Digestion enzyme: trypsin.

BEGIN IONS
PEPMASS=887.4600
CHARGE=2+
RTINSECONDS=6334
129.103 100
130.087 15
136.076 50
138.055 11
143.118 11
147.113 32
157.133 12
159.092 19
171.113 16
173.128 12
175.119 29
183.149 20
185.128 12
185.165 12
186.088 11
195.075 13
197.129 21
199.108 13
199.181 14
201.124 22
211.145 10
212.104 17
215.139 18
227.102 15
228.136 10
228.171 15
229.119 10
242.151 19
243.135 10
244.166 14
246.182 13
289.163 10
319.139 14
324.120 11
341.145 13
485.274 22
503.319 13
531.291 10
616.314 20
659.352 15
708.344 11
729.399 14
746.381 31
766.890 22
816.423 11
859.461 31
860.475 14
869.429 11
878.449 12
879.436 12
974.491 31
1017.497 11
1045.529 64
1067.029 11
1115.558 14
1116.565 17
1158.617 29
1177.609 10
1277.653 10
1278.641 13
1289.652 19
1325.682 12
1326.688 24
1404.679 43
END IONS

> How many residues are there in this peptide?
A total of 17 residues.

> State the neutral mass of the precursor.
Applying (m/z − 1.00728) × 2 yields 1772.905 Da.

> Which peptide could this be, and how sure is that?
AAVKDMIADISGALENR
Probability: 99%
Also possible: none found

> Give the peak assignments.
175.119: y1; 242.151: b3; 289.163: y2; 485.274: b5; 531.291: y4; 616.314: b6; 659.352: y6; 729.399: b7; 746.381: y7; 766.890: y14++; 816.423: y15++; 859.461: y8; 878.449: prec-H2O++; 974.491: y9; 1045.529: y10; 1158.617: y11; 1289.652: y12; 1404.679: y13

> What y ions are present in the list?
y1, y2, y4, y6, y7, y8, y9, y10, y11, y12, y13, y14 and y15.

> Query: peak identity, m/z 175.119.
For m/z 175.119, the assignment is y1: the last residue (R), charge 1+.

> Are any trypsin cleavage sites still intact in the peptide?
The missed-cleavage count is 1, with no cut after K4.

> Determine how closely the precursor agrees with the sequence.
The calculated m/z is 887.4618, so the error is -2.0 ppm.